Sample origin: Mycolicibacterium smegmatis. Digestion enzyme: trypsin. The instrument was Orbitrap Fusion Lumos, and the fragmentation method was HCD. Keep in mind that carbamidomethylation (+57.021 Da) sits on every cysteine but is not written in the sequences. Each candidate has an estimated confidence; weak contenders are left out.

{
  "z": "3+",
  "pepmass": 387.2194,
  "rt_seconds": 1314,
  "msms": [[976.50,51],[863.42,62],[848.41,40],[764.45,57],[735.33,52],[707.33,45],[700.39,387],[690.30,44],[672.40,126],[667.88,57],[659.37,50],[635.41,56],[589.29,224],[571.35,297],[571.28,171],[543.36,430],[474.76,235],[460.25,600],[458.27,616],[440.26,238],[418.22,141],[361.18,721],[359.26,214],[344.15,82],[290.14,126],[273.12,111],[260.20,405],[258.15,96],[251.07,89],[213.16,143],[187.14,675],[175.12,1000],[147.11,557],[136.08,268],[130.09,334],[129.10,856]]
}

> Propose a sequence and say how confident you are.
TRISIEVADR (99%)

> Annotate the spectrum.
175.12: y1
258.15: b2
273.12: y2-17
290.14: y2
344.15: y3-17
361.18: y3
440.26: b4-18
458.27: b4
460.25: y4
543.36: a5
571.28: y5-18
571.35: b5
589.29: y5
672.40: a6
700.39: b6